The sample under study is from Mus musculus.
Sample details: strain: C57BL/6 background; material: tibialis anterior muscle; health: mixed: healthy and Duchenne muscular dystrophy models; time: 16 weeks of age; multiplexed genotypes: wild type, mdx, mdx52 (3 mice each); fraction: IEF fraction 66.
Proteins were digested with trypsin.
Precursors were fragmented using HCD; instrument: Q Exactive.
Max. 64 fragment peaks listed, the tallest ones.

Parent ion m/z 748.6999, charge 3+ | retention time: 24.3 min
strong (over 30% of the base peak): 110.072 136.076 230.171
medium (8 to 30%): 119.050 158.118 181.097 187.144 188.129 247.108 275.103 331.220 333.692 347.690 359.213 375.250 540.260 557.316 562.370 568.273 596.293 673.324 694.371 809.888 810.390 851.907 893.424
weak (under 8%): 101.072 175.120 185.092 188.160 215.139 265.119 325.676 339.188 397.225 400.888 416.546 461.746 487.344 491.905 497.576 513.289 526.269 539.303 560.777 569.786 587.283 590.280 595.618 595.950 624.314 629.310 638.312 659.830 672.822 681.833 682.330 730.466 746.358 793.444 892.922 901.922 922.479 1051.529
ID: (tmt)-EPTHVEESHSQQTTLEY (90%)
Chemical formula: C93[13C]4H147N24[15N]O36 | Calculated mass: 2243.0545 Da | Precursor mass error: +10.4 ppm | Explained intensity: 58% | Bonds covered: 10 of 16 | Source protein: Titin (Ttn, A2ASS6) | Residues: 720-736 | Termini: one end was not made by the enzyme | Order taken from the database: P2-T3, T13-Y17
Matched peaks: 101.07 -> Imm-Q, 110.07 -> Imm-H, 136.08 -> Imm-Y, 187.14 -> internal TL-CO, 215.14 -> internal TL, 230.17 -> tag ion, 331.22 -> a1, 347.69 -> b4 2+, 359.21 -> b1, 397.23 -> b5 2+, 461.75 -> b6 2+, 526.27 -> b7 2+, 539.30 -> b3-H2O, 557.32 -> b3, 560.78 -> b8-H2O 2+, 569.79 -> b8 2+, 629.31 -> b9-H2O 2+, 638.31 -> b9 2+, 672.82 -> b10-H2O 2+, 681.83 -> b10 2+, 682.33 -> b10 2+ M+1, 694.37 -> b4, 793.44 -> b5, 809.89 -> b12 2+, 810.39 -> b12 2+ M+1, 851.91 -> b13-NH3 2+, 901.92 -> b14-H2O 2+, 922.48 -> b6, 1051.53 -> b7